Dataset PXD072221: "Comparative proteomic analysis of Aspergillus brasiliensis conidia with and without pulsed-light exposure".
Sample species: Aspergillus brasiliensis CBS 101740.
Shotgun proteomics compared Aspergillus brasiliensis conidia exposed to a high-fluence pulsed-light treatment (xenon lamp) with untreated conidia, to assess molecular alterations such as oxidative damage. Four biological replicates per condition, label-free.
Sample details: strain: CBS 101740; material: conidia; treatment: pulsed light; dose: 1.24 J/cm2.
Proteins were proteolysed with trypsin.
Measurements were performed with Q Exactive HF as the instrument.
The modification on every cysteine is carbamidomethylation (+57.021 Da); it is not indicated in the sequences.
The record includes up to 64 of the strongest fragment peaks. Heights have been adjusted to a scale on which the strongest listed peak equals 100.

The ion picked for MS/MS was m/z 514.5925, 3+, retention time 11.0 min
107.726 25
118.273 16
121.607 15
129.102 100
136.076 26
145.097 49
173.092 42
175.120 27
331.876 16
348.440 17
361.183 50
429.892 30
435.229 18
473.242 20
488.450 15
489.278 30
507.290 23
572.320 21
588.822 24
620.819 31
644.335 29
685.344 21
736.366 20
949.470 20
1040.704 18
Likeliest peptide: ATEYKELAM[Oxidation]KGER, probability 99%
Modified residues: oxidation on M9 | Calculated mass: 1540.7555 Da | Mass error: +0.1 ppm | Share of listed intensity explained: 45% | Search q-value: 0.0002 | Protein: Uncharacterized protein (ASPBRDRAFT_119451, A0A1L9USW0) | Precursor neutral mass: 1540.756 Da | Order not fixed by the main ion series: A1-T2, Y4-K5, E6-M9, G11-E12
Ions assigned: 136.076 = immonium Y; 145.097 = a2; 173.092 = b2; 175.120 = y1; 361.183 = y3; 489.278 = y4; 588.822 = y10-CH4SO^2+; 620.819 = y10^2+; 685.344 = y11^2+; 949.470 = y8